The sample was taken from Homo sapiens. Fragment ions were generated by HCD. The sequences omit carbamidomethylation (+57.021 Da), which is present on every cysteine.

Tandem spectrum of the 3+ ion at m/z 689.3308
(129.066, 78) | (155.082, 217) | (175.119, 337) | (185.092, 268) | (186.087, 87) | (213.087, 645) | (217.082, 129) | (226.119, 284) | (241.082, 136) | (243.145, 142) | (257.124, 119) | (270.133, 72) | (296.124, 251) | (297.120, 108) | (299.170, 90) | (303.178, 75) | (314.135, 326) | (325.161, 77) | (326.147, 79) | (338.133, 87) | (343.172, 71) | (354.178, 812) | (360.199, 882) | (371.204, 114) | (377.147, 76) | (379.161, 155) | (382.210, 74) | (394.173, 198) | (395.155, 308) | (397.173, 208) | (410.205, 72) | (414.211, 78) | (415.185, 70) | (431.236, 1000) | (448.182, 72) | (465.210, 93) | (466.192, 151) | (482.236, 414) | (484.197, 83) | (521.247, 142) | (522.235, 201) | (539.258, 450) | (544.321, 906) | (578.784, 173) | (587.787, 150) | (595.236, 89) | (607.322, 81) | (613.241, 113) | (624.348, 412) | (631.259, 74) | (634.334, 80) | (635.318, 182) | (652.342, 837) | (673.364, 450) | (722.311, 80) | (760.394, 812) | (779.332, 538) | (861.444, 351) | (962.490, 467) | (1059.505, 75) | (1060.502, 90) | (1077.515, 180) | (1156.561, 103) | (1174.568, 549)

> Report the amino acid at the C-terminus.
That is arginine (R).

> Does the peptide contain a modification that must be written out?
Yes. Present: cyclisation to pyroglutamate on the N-terminus.

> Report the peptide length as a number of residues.
20 residues long.

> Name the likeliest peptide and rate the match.
1. [-17.0265]-QEPGAQQGIPDTTSELAGQR (confidence 0.99)

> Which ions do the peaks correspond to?
431.236: y4 | 544.321: y5 | 360.199: y3 | 354.178: PGAQ internal | 760.394: y7 | 213.087: a2 | 1174.568: y11 | 779.332: b8 | 962.490: y9 | 539.258: y10(2+) | 673.364: y6 | 482.236: PGAQQ internal | 861.444: y8 | 175.119: y1 | 314.135: PDT internal | 395.155: b4 | 226.119: PGA internal | 296.124: PDT-H2O internal | 155.082: PG internal | 1077.515: y10 | 578.784: y11-H2O(2+) | 466.192: b5 | 587.787: y11(2+) | 241.082: b2 | 217.082: DT internal | 257.124: QQ internal | 1156.561: y11-H2O | 1060.502: y10-H2O+i | 299.170: QGI internal | 338.133: b3 | 186.087: QG internal | 722.311: b7 | 414.211: y4-NH3 | 129.066: GA internal | 377.147: b4-H2O | 1059.505: y10-H2O | 303.178: y2 | 631.259: PDTTSE internal | 448.182: b5-H2O | 343.172: y3-NH3 | 415.185: PDTT internal

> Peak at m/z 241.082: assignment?
m/z 241.082 is assigned as b2, that is, the first 2 residues (QE), charge 1+.

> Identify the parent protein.
Break repair meiotic recombinase recruitment factor 1 (BRME1, Q0VDD7), residues 494 to 513.

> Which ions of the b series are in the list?
b2, b3, b4, b5, b7 and b8.

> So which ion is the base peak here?
m/z 431.236 is due to y4, that is, the last 4 residues (AGQR), charge 1+.